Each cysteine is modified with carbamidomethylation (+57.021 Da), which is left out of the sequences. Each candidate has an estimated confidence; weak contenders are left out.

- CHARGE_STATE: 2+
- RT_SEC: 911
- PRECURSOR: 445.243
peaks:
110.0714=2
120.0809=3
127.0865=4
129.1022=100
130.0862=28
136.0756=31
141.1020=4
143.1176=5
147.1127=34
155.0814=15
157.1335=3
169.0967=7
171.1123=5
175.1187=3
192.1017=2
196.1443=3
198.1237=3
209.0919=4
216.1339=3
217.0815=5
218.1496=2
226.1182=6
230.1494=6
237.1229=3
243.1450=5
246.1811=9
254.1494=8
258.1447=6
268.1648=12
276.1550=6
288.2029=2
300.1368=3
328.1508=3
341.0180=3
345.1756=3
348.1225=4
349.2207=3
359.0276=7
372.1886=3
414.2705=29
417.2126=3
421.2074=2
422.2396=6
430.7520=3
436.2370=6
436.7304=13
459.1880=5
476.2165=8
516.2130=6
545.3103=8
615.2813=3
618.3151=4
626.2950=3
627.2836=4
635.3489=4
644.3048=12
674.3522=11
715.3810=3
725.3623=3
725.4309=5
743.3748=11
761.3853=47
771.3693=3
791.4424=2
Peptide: KSEMPAVK
Confidence: 0.99
Close rivals: none close
Modified residues: none; Chemical formula: C38H68N10O12S; Bond coverage: 6 of 7; Residues whose order the peaks leave open: P5-A6
Fragment assignments:
129.1022  y1-H2O
761.3853  y7
147.1127  y1
414.2705  y4
130.0862  y1-NH3
436.7304  p-NH3++
268.1648  PAV internal
644.3048  b6
743.3748  b7
674.3522  y6
246.1811  y2
476.2165  b4
545.3103  y5
169.0967  PA internal
436.2370  p-H2O++
143.1176  AV-CO internal
217.0815  SE internal
459.1880  b4-NH3
171.1123  AV internal
348.1225  SEM internal
141.1020  PA-CO internal
627.2836  b6-NH3
198.1237  b2-H2O
626.2950  b6-H2O
216.1339  b2
715.3810  a7
328.1508  b3-NH3
372.1886  b7++
300.1368  MPA internal
725.3623  b7-H2O
345.1756  b3

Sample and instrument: Conditions of this sample: organism: Arabidopsis thaliana; strain: Col-0; material: purified chloroplasts from rosette leaves; time: about 9 weeks after sowing; medium: potting mix, short day (10 h light); extract: PreOmics iST lysis, S-trap tryptic digest. Proteins were digested with trypsin. MS2 spectra: HCD, acquired on Q Exactive HF.